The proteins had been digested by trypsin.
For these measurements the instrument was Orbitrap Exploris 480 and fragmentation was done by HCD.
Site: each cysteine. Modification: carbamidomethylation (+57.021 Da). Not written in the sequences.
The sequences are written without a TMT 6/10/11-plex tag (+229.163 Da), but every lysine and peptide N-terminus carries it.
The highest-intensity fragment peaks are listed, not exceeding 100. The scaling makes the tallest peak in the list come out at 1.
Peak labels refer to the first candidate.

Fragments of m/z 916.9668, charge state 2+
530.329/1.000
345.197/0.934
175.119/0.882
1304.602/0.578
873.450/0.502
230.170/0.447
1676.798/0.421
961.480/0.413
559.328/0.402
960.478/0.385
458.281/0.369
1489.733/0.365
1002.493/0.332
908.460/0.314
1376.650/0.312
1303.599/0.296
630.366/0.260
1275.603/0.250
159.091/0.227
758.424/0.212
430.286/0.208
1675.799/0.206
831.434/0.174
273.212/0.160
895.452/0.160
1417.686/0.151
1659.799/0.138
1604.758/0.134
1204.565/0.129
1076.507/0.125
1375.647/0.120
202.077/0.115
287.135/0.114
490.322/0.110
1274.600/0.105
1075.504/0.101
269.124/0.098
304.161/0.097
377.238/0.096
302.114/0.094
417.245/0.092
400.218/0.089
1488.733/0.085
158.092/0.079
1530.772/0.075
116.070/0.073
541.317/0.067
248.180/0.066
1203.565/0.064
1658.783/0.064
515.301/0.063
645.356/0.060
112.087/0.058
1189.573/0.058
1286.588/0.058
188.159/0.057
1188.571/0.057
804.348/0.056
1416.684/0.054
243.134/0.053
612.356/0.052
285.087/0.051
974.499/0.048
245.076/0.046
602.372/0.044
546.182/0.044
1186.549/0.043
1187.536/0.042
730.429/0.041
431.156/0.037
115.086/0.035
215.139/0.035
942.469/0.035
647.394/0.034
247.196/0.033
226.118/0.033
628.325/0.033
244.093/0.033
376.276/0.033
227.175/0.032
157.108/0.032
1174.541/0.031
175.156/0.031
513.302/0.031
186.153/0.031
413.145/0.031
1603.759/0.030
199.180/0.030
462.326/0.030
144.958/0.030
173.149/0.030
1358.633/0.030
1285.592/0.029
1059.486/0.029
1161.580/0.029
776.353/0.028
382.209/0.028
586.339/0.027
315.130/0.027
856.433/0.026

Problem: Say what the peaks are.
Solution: {"y1": 175.12, "y2": 304.16, "y3": 417.25, "y4": 530.33, "y5": 645.36, "y6": 831.43, "y7": 960.48, "y8": 1075.50, "y9": 1203.57, "y10": 1274.60, "y11": 1375.65, "y12": 1488.73, "b1": 345.20, "b2": 458.28, "b3": 559.33, "b4": 630.37, "b5": 758.42, "b6": 873.45, "b7": 1002.49, "b8": 1188.57, "b9": 1303.60, "b10": 1416.68, "y1-H2O": 157.11, "y1-NH3": 158.09, "y2-NH3": 287.14, "y3-NH3": 400.22, "y4-NH3": 513.30, "y5-NH3": 628.33, "y7-H2O": 942.47, "y11-NH3": 1358.63, "b3-H2O": 541.32, "b4-H2O": 612.36, "b9-H2O": 1285.59, "a2": 430.29, "a4": 602.37, "a5": 730.43, "a7": 974.50, "a9": 1275.60, "int. LL-CO": 199.18, "int. LT": 215.14, "int. LL": 227.18, "int. LE": 243.13, "int. QD": 244.09, "int. DE": 245.08, "int. WD": 302.11, "int. AQD": 315.13, "int. DEW-H2O": 413.15, "int. DEW": 431.16, "int. DEWD": 546.18, "immonium R-NH3": 112.09, "immonium W": 159.09, "cleaved tag": 230.17, "y7 isotope": 961.48, "y8 isotope": 1076.51, "b8 isotope": 1189.57}

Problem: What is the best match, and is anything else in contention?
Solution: DLTAQDEWDLLER (prob. 99%)

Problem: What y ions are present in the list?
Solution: y1, y2, y3, y4, y5, y6, y7, y8, y9, y10, y11 and y12.

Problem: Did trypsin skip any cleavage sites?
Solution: Zero.

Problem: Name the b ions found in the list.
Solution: b1, b2, b3, b4, b5, b6, b7, b8, b9 and b10.

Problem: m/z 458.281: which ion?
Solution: m/z 458.281 corresponds to b2, i.e. the first 2 residues (DL), charge 1+.